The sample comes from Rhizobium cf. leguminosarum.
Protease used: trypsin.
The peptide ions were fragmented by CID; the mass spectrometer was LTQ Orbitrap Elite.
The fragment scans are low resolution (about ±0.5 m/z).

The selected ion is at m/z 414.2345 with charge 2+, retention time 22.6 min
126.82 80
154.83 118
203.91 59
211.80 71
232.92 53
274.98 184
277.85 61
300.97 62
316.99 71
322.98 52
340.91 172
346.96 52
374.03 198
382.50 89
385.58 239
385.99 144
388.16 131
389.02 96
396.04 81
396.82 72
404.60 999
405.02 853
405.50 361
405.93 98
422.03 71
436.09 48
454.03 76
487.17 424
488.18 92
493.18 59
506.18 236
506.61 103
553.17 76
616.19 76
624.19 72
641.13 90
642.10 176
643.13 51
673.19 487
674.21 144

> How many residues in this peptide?
Residue count: 9.

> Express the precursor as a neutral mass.
M = (m/z − 1.00728) × 2 = 826.454 Da.

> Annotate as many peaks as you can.
203.91 [y2+ +GK], 274.98 [y3+ +A], 374.03 [y4+ +V], 487.17 [y5+ +I], 616.19 [y6+ +E], 673.19 [y7+ +G], 385.58 [y8++ +P], 154.83 [b2+ +GP], 211.80 [b3+ +G], 340.91 [b4+ +E], 454.03 [b5+ +I], 553.17 [b6+ +V], 624.19 [b7+ +A], 322.98 [b4-H2O+], 436.09 [b5-H2O+], 126.82 [a2+], 405.02 [parent-H2O++], 488.18 [y5+ isotope], 674.21 [y7+ isotope]

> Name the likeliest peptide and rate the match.
1. GPGEIVAGK (secure)

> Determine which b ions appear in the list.
b2, b3, b4, b5, b6 and b7.

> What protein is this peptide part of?
Uncharacterized protein (EHI47_38010, A0A444HHT8, Rhizobium leguminosarum), residues 46 to 54 (not unique: other genes encoding it, 9).